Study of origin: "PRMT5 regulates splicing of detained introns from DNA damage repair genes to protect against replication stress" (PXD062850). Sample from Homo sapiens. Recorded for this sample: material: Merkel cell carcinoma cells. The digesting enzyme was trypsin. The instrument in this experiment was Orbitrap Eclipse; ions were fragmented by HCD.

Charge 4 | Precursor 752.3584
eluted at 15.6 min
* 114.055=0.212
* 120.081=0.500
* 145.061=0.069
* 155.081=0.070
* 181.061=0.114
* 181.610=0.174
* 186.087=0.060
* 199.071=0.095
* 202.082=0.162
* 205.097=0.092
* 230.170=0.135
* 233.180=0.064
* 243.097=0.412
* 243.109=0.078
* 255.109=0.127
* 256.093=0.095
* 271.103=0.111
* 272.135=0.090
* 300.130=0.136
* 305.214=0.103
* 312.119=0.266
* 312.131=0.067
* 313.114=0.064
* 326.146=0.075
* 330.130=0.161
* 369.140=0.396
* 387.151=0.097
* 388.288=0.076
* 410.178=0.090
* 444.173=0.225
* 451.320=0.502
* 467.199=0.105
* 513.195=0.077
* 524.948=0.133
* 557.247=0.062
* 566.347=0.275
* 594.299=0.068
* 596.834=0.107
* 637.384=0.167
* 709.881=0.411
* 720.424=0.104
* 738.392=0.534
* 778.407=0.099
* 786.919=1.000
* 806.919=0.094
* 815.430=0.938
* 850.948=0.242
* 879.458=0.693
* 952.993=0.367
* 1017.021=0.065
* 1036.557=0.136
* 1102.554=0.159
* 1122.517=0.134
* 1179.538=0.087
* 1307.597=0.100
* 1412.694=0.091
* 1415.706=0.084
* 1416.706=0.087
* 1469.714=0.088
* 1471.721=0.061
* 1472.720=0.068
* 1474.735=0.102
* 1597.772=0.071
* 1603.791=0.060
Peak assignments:
ion	m/z
b1	114.055
immonium F	120.081
internal-SG	145.061
internal-GP	155.081
internal-GGA	186.087
internal-NS	202.082
internal-FG	205.097
b2	243.097
internal-GGAG	243.109
tag ion	305.214
b3-H2O	312.119
b3	330.130
b4-H2O	369.140
b4	387.151
b5	444.173
y1	451.320
b6-H2O	513.195
y12+++	524.948
y2	566.347
internal-PERPN	594.299
y8++	596.834
y3	637.384
y10++	709.881
y4-H2O	720.424
y11++	738.392
y12-NH3++	778.407
y12++	786.919
y13-NH3++	806.919
y13++	815.430
y14++	850.948
y15++	879.458
y16++	952.993
y18++	1017.021
y7	1036.557
y21++	1102.554
Top hit: (ac)-AESGGSSGGAGGGGAFGAGPGPERPNSTADK(tmtpro), probability 0.99
Modifications: acetylation on the N-terminus and a TMTpro tag on K31
Chemical formula: C117[13C]7H193N37[15N]2O48
Theoretical neutral mass: 3005.4036 Da
Error: +0.3 ppm
Cleavages seen: 19 of 30
Protein match: Kelch-like protein 26 (KLHL26, Q53HC5)
Species: Homo sapiens
Observed mass: 3005.404 Da
Order taken from the database: S6-A10, G14-A15, P22-E23, P25-T28